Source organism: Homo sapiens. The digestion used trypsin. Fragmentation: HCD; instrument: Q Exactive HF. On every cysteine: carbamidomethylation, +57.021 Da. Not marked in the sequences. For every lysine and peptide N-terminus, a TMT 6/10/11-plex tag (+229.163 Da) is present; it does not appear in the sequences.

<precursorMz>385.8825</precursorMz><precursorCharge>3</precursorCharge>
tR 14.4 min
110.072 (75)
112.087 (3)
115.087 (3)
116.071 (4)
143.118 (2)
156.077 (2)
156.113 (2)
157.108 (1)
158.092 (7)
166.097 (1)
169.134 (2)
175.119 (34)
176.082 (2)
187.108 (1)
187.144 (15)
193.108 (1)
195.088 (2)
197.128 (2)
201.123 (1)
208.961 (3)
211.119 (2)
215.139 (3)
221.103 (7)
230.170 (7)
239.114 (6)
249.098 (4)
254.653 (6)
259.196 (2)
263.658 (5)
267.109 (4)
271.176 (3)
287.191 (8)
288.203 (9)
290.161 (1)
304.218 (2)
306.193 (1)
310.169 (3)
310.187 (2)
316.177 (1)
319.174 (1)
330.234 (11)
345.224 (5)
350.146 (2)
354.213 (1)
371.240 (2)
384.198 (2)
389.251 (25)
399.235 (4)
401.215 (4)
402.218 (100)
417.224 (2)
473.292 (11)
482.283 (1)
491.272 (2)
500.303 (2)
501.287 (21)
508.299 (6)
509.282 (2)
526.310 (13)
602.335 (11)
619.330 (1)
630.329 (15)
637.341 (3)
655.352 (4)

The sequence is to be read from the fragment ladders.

The uncharged mass of the precursor at m/z 385.8825 (3+) is 1154.626 Da.

y series read C-terminus first; origin at water plus a proton (19.018):
y1 175.119: +156.101 = R
y2 288.203: +113.084 = L/I
y3 389.251: +101.048 = T
y4 526.310: +137.059 = H
y5 655.352: +129.042 = E
MH+ exceeds the last y ion by 500.28, corresponding to perhaps D + R, after taking off the terminal +229.16 (order unknown)

b series, read from the N-terminus, beginning at a proton (1.007):
b1 287.191: +286.184 = G with the terminal +229.16
b2 402.218: +115.027 = D
b3 501.287: +99.069 = V
b4 630.329: +129.042 = E

The spectrum is assigned to GDVEHTIR, calculated mass 1154.625 Da. The steps do not tell L from I, so the letters chosen there are not shown by the ladders.

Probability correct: 0.99
Assigned peaks:
110.072	immonium H
112.087	immonium R-NH3
157.108	y1-H2O
158.092	y1-NH3
175.119	y1
187.144	TI-CO internal
197.128	TI-H2O internal
211.119	HT-CO internal
215.139	TI internal
221.103	HT-H2O internal
230.170	whole tag
239.114	HT internal
249.098	EH-H2O internal
254.653	y4-H2O^2
259.196	a1
263.658	y4^2
267.109	EH internal
271.176	y2-NH3
287.191	b1
288.203	y2
319.174	y5-H2O^2
371.240	y3-H2O
384.198	b5^2
389.251	y3
402.218	b2
473.292	a3
501.287	b3
508.299	y4-H2O
509.282	y4-NH3
526.310	y4
602.335	a4
630.329	b4
637.341	y5-H2O
655.352	y5